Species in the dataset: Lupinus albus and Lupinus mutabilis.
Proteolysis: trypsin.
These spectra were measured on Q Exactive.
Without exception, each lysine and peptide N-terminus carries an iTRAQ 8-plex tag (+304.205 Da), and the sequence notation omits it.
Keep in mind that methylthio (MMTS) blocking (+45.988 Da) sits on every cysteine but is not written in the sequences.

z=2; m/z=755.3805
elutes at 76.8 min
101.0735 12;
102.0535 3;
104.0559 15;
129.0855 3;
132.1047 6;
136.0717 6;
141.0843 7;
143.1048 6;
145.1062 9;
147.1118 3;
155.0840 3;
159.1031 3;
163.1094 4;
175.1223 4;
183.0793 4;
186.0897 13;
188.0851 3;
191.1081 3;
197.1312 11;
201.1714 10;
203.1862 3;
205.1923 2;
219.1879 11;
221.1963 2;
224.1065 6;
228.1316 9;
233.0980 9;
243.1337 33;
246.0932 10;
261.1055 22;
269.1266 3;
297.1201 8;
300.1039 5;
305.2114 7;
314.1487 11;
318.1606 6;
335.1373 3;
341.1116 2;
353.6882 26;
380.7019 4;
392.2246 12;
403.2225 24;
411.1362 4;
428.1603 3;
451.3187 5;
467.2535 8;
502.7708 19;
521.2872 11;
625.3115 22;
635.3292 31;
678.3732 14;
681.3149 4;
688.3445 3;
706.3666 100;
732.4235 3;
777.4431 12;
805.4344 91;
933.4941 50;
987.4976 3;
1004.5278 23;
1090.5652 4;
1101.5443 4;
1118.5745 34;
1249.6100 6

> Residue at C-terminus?
Residue: leucine or isoleucine (L/I).

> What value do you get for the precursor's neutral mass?
Subtract 1.00728 from the m/z and multiply the result by 2: 1508.746 Da.

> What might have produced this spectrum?
1) SENAVQANMEL [0.99]

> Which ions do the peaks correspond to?
102.0535: imm E
228.1316: internal VQ
243.1337: y2-H2O
305.2114: tag ion
521.2872: b2
635.3292: b3
678.3732: a4
706.3666: b4
777.4431: a5
805.4344: b5
933.4941: b6
987.4976: b7-NH3
1004.5278: b7
1101.5443: b8-NH3
1118.5745: b8
1249.6100: b9

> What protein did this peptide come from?
Aconitate hydratase (Lalb_Chr03g0028741, A0A6A4QR53, Lupinus albus), residues 226 to 236 (other genes whose proteins hold it: 9).

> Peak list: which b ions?
b2, b3, b4, b5, b6, b7, b8 and b9.